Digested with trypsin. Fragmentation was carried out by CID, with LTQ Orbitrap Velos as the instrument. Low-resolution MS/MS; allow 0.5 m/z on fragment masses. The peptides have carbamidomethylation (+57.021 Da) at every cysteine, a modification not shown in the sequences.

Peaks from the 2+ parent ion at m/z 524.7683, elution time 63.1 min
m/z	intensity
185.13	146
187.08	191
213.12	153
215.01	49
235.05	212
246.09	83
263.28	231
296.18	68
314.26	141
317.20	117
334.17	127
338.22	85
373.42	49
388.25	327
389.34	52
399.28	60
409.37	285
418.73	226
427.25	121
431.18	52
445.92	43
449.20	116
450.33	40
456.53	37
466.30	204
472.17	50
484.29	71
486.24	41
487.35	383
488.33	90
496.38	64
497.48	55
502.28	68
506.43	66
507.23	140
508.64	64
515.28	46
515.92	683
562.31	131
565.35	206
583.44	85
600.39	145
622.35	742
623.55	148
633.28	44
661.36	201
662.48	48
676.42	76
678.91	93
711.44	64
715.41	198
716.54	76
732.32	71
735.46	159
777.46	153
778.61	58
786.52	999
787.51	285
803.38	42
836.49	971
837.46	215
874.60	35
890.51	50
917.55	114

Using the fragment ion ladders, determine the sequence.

The neutral mass of the precursor (m/z 524.7683, 2+) is 1047.522 Da.

We read the y series from the C-terminus, starting from water plus a proton (19.018):
y 317.20: +298.18 = an unresolved gap
y 388.25: +71.05 = A
y 487.35: +99.10 = V
y 600.39: +113.04 = L/I
y 715.41: +115.02 = D
y 786.52: +71.11 = A
y 917.55: +131.03 = M
The whole peptide (MH+) lies 130.98 above the last y ion, matching M

Starting from a proton (1.007), the b series reads from the N-terminus:
b2 263.28: +262.27 = a gap, perhaps D + F, or D + M(+15.99), or M + M, or V + Y
b3 334.17: +70.89 = A
b4 449.20: +115.03 = D
b5 562.31: +113.11 = L/I
b6 661.36: +99.05 = V
b7 732.32: +70.96 = A
b8 803.38: +71.06 = A
b9 874.60: +71.22 = A
Subtracting water and the last b ion from MH+: 155.92 = R

The match is the peptide MMADLVAAAR. Its calculated mass is 1047.521 Da. The mass differences alone cannot distinguish L from I.

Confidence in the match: 0.99
Labelled peaks: 317.20 [y3]; 388.25 [y4]; 487.35 [y5]; 600.39 [y6]; 715.41 [y7]; 786.52 [y8]; 917.55 [y9]; 263.28 [b2]; 334.17 [b3]; 449.20 [b4]; 562.31 [b5]; 661.36 [b6]; 732.32 [b7]; 803.38 [b8]; 874.60 [b9]; 583.44 [y6-NH3]; 431.18 [b4-H2O]; 235.05 [a2]; 246.09 [y2 or b2-NH3]; 515.92 [p-H2O²⁺]; 389.34 [y4 isotope]; 450.33 [b4 isotope]; 488.33 [y5 isotope]; 662.48 [b6 isotope]; 716.54 [y7 isotope]; 787.51 [y8 isotope]